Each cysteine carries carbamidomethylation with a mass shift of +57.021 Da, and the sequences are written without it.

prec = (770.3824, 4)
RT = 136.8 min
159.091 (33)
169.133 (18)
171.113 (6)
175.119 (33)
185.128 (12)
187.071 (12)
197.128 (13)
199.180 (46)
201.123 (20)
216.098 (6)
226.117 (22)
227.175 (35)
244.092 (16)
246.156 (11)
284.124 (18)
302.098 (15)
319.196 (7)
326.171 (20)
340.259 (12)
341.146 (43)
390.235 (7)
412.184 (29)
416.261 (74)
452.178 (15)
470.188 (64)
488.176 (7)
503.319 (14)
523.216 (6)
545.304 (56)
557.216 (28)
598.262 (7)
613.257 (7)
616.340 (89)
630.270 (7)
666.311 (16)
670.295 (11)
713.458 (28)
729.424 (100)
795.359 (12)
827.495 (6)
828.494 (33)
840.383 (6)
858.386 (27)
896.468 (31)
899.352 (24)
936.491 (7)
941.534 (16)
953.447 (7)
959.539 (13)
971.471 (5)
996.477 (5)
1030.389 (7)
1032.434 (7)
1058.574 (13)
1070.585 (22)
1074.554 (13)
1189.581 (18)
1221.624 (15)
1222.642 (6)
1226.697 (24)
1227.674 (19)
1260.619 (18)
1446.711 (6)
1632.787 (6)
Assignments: 175.119 (y1); 246.156 (y2); 416.261 (y4); 545.304 (y5); 616.340 (y6); 729.424 (y7); 828.494 (y8); 959.539 (y9); 1074.554 (y10); 1189.581 (y11); 1260.619 (y12); 1446.711 (y13); 227.175 (b2); 340.259 (b3); 896.468 (b9); 1221.624 (b12); 941.534 (y9-H2O); 199.180 (a2); 169.133 (internal-PV-CO); 171.113 (internal-GL); 185.128 (internal-LA); 187.071 (internal-AD); 197.128 (internal-PV); 201.123 (internal-IS); 226.117 (internal-PQ); 244.092 (internal-QD); 284.124 (internal-PAD); 302.098 (internal-DAD); 326.171 (internal-PVE); 341.146 (internal-PQD); 412.184 (internal-PQDA); 470.188 (internal-EPQD); 488.176 (internal-WADD); 598.262 (internal-PQDAW); 666.311 (internal-PVEPQD); 159.091 (imm W)
Sequences that fit:
1) LIISPADADPVEPQDAWADDMVLAEGLAR (prob. 99%)
Modifications: none
Monoisotopic mass: 3077.5016 Da
Precursor mass error: -0.3 ppm
Matched intensity: 74%
Backbone bonds with an ion: 16 of 28
Observed mass: 3077.500 Da
Residues the ladder does not order: S4-D9, P10-E12, P13-A16, G26-L27
Probable second peptide in the scan: QSADEVLDLLGVENNPILATAK, 3+, precursor 770.74. Ions: 216.098 (b2); 319.196 (y3); 390.235 (y4); 503.319 (y5); 630.270 (b6); 713.458 (y7); 827.495 (y8); 858.386 (b8); 971.471 (b9); 1070.585 (y10)

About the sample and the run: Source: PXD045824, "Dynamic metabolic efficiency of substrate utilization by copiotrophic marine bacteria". The study's record names Alteromonas macleodii and Ruegeria pomeroyi DSS-3. Sample details: strain: DSS-3; material: cells; medium: acetate. Peptides were produced with trypsin as the protease. The spectra were recorded on Orbitrap Fusion.